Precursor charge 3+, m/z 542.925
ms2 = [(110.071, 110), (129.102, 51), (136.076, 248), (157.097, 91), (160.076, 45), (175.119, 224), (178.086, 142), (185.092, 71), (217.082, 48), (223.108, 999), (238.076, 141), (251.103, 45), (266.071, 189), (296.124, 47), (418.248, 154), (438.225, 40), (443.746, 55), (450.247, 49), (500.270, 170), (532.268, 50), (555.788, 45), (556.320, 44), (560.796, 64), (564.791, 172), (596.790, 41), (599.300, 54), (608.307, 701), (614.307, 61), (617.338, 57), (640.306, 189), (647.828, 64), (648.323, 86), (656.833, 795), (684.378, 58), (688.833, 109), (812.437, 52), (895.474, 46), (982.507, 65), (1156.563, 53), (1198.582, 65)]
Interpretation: SYPSESM(ox)QQELRR, highly likely
PTMs: oxidation on M7 | Explained intensity: 67% | Bonds covered: 5 of 12 | Organism: Scylla paramamosain | Peptide ends: one end was not made by the enzyme
Peak annotations:
136.076	imm. Y
175.119	y1
223.108	a2
251.103	b2
500.270	y8-CH4SO^2
532.268	y8^2
556.320	y4-NH3
564.791	y9-CH4SO^2
596.790	y9^2
608.307	y10-CH4SO^2
640.306	y10^2
656.833	y11-CH4SO^2
684.378	y5-NH3
688.833	y11^2
812.437	y6-NH3

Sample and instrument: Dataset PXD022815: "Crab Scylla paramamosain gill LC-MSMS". Organism: Scylla paramamosain. Protein digestion was performed with trypsin. Run on Orbitrap Fusion Lumos, fragmented with HCD.